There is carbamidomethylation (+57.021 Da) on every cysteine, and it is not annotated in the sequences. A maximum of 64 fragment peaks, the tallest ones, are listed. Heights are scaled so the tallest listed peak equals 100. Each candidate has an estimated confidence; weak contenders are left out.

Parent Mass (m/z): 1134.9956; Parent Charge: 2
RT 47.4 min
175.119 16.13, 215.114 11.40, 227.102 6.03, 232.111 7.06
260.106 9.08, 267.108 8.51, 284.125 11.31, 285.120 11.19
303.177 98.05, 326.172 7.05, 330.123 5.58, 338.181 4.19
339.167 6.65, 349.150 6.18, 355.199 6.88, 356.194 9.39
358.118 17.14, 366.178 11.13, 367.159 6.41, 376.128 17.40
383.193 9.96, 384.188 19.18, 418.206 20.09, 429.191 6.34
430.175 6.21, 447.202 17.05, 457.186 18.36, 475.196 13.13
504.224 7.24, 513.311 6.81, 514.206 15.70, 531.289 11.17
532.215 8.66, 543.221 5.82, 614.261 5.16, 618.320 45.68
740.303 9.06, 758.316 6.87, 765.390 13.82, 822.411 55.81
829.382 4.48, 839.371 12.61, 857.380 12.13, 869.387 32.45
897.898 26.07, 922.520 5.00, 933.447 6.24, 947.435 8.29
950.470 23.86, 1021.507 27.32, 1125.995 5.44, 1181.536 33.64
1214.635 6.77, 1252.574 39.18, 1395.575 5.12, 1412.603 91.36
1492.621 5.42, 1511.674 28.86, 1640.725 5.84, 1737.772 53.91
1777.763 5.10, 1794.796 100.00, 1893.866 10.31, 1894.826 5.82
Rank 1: GGTCVGPEVCACAQGFSLDQR 99%
Precursor mass error: +2.0 ppm
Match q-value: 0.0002
Neutral mass: 2267.977 Da
Assignments: 1794.796: y_16, 303.177: y_2, 1412.603: y_12, 822.411: y_7, 1737.772: y_15, 618.320: y_5, 1252.574: y_11, 1181.536: y_10, 869.387: y_15^2, 1511.674: y_13, 1021.507: y_9, 897.898: y_16^2, 950.470: y_8, 418.206: y_3, 457.186: b_5-H2O, 376.128: b_4, 358.118: b_4-H2O, 447.202: a_5, 175.119: y_1, 514.206: b_6-H2O, 765.390: y_6, 475.196: b_5, 839.371: b_9-H2O, 857.380: b_9, 284.125: int. GPE, 531.289: y_4, 1893.866: y_17, 383.193: int. VGPE, 260.106: int. CV, 740.303: b_8-H2O, 532.215: b_6, 947.435: y_17^2, 504.224: a_6, 232.111: int. CV-CO, 326.172: int. PEV, 758.316: b_8, 933.447: y_8-NH3, 227.102: int. PE, 1640.725: y_14, 1125.995: prec-H2O^2, 1395.575: y_12-NH3, 1777.763: y_16-NH3

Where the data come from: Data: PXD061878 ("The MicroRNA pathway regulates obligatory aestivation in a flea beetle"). Organism: Psylliodes chrysocephalus. Recorded for this sample: material: whole body, adult females (pool of 4). The protein sample was treated with trypsin for digestion. Acquired on Q Exactive with HCD.